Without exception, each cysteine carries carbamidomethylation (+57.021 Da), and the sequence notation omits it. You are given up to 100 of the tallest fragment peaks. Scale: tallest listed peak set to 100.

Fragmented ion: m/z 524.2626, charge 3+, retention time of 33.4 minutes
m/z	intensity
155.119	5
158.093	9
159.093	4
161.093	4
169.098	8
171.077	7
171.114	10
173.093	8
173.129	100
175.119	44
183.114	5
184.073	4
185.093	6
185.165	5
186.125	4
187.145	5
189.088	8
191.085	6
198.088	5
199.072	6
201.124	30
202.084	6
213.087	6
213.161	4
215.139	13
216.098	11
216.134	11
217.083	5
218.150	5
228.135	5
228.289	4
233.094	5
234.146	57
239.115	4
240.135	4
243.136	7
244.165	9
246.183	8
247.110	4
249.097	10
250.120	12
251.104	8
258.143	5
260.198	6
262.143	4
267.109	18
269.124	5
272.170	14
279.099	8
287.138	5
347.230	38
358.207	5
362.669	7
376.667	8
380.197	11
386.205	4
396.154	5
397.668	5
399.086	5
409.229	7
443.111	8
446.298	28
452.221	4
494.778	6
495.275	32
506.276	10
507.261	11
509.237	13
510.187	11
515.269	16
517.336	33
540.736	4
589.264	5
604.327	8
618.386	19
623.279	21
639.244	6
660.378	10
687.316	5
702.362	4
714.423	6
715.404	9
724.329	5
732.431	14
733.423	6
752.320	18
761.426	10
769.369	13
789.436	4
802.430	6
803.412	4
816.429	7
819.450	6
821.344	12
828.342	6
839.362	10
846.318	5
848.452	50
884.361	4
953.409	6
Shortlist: {"IEHENESNTAVLSK": 0.99}
Elemental formula: C65H107N19O26 | Theoretical neutral mass: 1569.7635 Da | Error: +1.6 ppm | Explained intensity: 34% | Cleavages seen: 11 of 13 | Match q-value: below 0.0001 | Taxon: Bombyx mori | Stretches of unproven order: I1-E2, S13-K14
Peak identities: a2 at 215.139, y2-H2O at 216.134, y2 at 234.146, b2 at 243.136, internal NTA-H2O at 269.124, internal NTA at 287.138, y3 at 347.230, y7-NH3++ at 358.207, b6++ at 376.667, b3 at 380.197, internal NTAV at 386.205, internal EHE at 396.154, y4 at 446.298, b4 at 509.237, y5 at 517.336, y6 at 618.386, b5 at 623.279, y7-H2O at 714.423, y7-NH3 at 715.404, a6 at 724.329, y7 at 732.431, b6 at 752.320, y8-NH3 at 802.430, y8 at 819.450, b7-H2O at 821.344, b7 at 839.362, b8 at 953.409

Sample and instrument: The sample material stems from Bombyx mori. Peptides were produced with trypsin as the protease. Acquisition details: instrument Orbitrap Exploris 480, fragmentation HCD.